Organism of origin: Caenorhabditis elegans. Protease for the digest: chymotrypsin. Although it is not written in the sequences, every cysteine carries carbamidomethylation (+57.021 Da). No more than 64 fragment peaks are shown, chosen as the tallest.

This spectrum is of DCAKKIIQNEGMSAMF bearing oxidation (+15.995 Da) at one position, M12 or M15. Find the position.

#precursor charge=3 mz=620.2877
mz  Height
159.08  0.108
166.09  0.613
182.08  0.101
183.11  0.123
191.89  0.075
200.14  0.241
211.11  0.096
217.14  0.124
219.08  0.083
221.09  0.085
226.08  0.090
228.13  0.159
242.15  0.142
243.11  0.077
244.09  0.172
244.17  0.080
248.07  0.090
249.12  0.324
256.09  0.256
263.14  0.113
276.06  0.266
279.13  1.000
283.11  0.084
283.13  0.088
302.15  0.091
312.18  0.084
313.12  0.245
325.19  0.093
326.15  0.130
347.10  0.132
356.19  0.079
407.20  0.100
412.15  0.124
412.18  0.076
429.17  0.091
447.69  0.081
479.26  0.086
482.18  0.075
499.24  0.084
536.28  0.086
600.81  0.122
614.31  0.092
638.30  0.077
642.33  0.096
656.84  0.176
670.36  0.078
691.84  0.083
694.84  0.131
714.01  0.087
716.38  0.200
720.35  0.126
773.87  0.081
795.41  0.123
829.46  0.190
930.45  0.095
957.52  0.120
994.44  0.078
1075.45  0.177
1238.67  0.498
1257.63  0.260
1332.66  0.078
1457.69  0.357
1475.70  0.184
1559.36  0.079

The modification lies on M15, hence DCAKKIIQNEGMSAM[Oxidation]F. Judged by y2 at 313.12, b12^2+ at 694.84 and b13 at 1475.70, the fit is to M15 and not to M12.

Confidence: 99%
Matched peaks: 166.09: y1, 1457.69: b13-18, 249.12: y2-64, 276.06: b2, 1257.63: b11, 313.12: y2, 716.38: b6, 829.46: b7, 1475.70: b13, 347.10: b3, 694.84: b12^2+, 600.81: b10^2+, 957.52: b8, 407.20: y4-64, 302.15: b5^2+, 429.17: internal-QNEG, 248.07: a2, 536.28: b9^2+, 479.26: b8^2+, 773.87: b14^2+, 356.19: internal-IQN